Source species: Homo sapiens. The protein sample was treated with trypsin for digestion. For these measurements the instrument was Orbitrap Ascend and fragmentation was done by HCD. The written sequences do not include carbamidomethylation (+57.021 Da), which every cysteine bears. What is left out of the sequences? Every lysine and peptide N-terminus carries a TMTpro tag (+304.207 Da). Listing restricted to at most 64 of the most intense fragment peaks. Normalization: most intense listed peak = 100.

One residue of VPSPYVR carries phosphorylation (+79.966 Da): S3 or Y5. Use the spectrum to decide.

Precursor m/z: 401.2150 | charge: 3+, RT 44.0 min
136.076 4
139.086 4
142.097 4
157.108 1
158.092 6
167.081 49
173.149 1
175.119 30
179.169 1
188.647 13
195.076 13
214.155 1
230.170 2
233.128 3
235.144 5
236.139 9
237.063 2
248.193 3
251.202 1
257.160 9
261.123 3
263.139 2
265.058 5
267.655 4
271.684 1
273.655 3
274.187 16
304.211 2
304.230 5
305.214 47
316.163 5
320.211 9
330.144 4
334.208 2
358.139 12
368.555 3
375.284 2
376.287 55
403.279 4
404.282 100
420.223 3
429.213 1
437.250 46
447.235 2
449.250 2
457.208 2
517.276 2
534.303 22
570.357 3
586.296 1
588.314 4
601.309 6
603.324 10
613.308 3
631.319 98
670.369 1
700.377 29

The residue carrying it is S3: VPS(+79.97)PYVR. There is a fit between y4^2+ at 267.655, y3 at 437.250 and y4 at 534.303 and S3, and none between y4^2+ at 267.655, y3 at 437.250 and y4 at 534.303 and Y5.

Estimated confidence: confident, 99%
Peak annotations: 175.119 [y1]; 274.187 [y2]; 437.250 [y3]; 534.303 [y4]; 267.655 [y4^2+]; 404.282 [b1]; 157.108 [y1-H2O]; 158.092 [y1-NH3]; 257.160 [y2-NH3]; 420.223 [y3-NH3]; 517.276 [y4-NH3]; 603.324 [y5-H3PO4]; 700.377 [y6-H3PO4]; 570.357 [b3-H3PO4]; 376.287 [a1]; 368.555 [p-H3PO4^3+]; 233.128 [int(PY-CO)]; 235.144 [int(YV-CO)]; 237.063 [int(PS(+79.97)-CO)]; 261.123 [int(PY)]; 263.139 [int(YV)]; 265.058 [int(PS(+79.97))]; 136.076 [Y immonium]; 305.214 [intact tag]